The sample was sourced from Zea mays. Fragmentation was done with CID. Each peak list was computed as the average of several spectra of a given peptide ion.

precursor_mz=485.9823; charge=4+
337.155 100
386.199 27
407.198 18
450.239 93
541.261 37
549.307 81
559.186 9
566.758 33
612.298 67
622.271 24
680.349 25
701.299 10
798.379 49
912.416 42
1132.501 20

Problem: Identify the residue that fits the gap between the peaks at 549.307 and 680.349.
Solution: Difference 131.042, in line with methionine (M) (residue mass 131.040).

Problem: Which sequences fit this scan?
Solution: {"AHQLVMEGYNWAHEQK": 0.99}

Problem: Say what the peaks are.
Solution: b3 at 337.155, y3-H2O at 386.199, b4 at 450.239, y4 at 541.261, b5 at 549.307, y9²⁺ at 566.758, y5 at 612.298, y10-H2O²⁺ at 622.271, b6 at 680.349, y6 at 798.379, y7 at 912.416, y9 at 1132.501

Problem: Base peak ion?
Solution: The ion observed at m/z 337.155 is b3. It represents the first 3 residues (AHQ), charge 1+.

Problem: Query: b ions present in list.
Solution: b3, b4, b5 and b6.

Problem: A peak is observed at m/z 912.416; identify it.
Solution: m/z 912.416 represents y7, namely the last 7 residues (NWAHEQK), charge 1+.

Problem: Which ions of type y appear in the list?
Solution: y4, y5, y6, y7 and y9.